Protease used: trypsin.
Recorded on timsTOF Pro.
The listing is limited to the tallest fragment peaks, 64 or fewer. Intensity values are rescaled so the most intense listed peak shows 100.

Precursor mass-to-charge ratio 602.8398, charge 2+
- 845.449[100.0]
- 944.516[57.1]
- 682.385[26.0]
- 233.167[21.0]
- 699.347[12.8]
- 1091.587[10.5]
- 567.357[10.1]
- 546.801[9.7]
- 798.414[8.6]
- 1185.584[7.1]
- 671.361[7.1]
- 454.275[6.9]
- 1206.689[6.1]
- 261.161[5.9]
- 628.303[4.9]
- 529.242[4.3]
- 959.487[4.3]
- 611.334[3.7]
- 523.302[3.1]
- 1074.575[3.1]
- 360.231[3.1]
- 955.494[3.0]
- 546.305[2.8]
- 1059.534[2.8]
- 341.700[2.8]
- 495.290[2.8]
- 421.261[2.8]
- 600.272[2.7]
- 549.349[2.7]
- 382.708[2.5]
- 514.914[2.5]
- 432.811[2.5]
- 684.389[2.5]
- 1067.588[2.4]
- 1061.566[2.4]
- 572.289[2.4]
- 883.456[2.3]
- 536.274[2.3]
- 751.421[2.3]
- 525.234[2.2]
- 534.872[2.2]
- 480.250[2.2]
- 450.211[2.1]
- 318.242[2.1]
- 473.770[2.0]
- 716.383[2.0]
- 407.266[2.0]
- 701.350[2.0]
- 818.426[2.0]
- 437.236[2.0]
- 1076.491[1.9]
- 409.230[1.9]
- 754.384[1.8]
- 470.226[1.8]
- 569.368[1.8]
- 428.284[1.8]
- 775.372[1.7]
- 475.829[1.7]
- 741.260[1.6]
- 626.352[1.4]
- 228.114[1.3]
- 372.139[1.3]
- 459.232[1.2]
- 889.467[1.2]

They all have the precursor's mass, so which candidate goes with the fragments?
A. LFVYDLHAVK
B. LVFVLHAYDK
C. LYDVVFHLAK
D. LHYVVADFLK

A, which is LFVYDLHAVK. In terms of matched b and y ions, the counts are 12 for A, 4 for B, 2 for C and 4 for D.

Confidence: 99%
Ions assigned: y4 at 454.275, y5 at 567.357, y6 at 682.385, y6++ at 341.700, y7 at 845.449, y8 at 944.516, y9 at 1091.587, y9++ at 546.305, b2 at 261.161, b3 at 360.231, b8 at 959.487, b8++ at 480.250, y9-NH3 at 1074.575, a2 at 233.167, internal-FVYD at 525.234, internal-YDLH at 529.242